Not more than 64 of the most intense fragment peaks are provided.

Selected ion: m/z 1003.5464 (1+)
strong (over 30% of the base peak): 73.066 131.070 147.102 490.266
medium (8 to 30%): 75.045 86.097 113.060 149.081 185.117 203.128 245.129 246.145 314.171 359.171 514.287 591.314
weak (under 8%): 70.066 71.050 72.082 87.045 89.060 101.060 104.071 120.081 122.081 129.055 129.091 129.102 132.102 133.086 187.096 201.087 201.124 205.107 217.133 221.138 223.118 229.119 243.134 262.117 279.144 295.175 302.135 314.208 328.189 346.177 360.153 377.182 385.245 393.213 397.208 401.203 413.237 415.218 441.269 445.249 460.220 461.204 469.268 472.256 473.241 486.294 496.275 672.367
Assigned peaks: 132.102 y1, 246.145 y2, 393.213 y3, 490.266 y4, 591.314 y5, 201.087 b2, 314.171 b3, 413.237 b4, 514.287 b5, 472.256 y4-H2O, 473.241 y4-NH3, 672.367 y6-H2O, 496.275 b5-H2O, 385.245 a4, 486.294 a5, 314.208 internal-IVT, 346.177 internal-TPF, 359.171 internal-PFN, 460.220 internal-TPFN, 70.066 imm. P, 72.082 imm. V, 86.097 imm. L/I, 120.081 imm. F
First choice: AEIVTPFNI (high, 99%)
Modifications: none; Elemental formula: C47H74N10O14; Calculated mass: 1002.5386 Da; Intensity explained: 36%; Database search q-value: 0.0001; Protein: DNA-directed RNA polymerase II subunit RPB1 (POLR2A, P24928); Taxon: Homo sapiens; Observed mass: 1002.539 Da

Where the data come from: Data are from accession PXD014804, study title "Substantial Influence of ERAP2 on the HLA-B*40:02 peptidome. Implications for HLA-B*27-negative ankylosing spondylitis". This sample is of Homo sapiens origin. Sample conditions: strain: HMy2.C1R transfected with HLA-B*40:02; material: B lymphoblastoid cells; extract: HLA class I-bound peptides (W6/32 immunoaffinity, acid elution). Digestion enzyme: none used. Spectra from Q Exactive, fragmentation method HCD.